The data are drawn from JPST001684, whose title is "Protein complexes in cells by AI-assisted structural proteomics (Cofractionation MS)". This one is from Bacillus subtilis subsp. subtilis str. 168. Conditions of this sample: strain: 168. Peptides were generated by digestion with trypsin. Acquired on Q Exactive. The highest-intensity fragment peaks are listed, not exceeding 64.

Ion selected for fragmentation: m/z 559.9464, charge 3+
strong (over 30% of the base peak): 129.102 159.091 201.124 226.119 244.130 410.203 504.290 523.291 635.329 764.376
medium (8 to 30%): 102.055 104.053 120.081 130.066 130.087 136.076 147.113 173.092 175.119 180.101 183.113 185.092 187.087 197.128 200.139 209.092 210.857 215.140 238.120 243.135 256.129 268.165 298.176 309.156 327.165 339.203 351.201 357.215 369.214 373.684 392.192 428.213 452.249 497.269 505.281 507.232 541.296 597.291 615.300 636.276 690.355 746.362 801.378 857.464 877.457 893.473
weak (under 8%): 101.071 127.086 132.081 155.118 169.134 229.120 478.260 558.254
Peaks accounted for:
mz,ion
147.113,y1 +K
504.290,y4 +SNR
635.329,y5 +M
764.376,y6 +E
877.457,y7 +I
244.130,b2 +DK
357.215,b3 +L
615.300,b5 +EE
801.378,b6 +W
129.102,y1-H2O
130.087,y1-NH3
746.362,y6-H2O
373.684,y6-H2O(2+)
226.119,b2-H2O
339.203,b3-H2O
597.291,b5-H2O
392.192,b6-H2O(2+)
558.254,int(LEEW)
102.055,E immonium
104.053,M immonium
159.091,W immonium
Ranking:
- DKLEEWIEMSNRK, 99%
Mods: none; Elemental formula: C72H116N20O24S; Monoisotopic mass: 1676.8192 Da; Mass error: -1.1 ppm; Share of listed intensity explained: 49%; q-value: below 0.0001; From protein: General stress protein 13 (yugI, P80870); Residues: 113-125; Neutral mass: 1676.817 Da